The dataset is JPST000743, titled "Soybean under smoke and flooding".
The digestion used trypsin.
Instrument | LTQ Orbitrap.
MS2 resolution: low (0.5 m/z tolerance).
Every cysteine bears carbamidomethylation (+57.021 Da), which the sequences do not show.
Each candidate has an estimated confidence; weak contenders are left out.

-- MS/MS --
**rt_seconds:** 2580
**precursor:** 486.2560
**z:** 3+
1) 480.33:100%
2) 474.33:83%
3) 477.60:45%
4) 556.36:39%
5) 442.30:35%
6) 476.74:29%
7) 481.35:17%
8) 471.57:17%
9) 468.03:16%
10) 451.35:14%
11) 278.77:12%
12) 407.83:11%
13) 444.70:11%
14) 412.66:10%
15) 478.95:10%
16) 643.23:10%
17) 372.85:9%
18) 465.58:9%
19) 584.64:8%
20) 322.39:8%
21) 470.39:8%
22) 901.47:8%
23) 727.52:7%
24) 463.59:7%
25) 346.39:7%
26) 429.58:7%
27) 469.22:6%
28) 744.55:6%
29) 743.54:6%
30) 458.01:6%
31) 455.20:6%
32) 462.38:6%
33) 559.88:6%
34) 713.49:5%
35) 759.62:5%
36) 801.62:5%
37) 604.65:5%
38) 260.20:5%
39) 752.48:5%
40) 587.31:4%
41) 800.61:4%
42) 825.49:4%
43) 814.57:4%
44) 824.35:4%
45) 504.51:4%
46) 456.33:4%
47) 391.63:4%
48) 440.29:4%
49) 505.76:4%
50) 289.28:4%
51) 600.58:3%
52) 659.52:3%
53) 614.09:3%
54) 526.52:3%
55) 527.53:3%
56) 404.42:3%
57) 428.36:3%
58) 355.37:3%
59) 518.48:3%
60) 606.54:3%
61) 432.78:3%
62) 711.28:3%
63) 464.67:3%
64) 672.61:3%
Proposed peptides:
1) HIDFSLTSPLGGGR [tentative, 45%]
Measured neutral mass: 1455.746 Da
Identified fragments:
278.77 y6++
289.28 y3
322.39 y7++
372.85 y8++
407.83 b7++
442.30 b8-H2O++ or y5-NH3
451.35 b8++
480.33 parent-H2O+++
556.36 y6
584.64 b11++
643.23 y7
713.49 b6
744.55 y8
814.57 b7
901.47 b8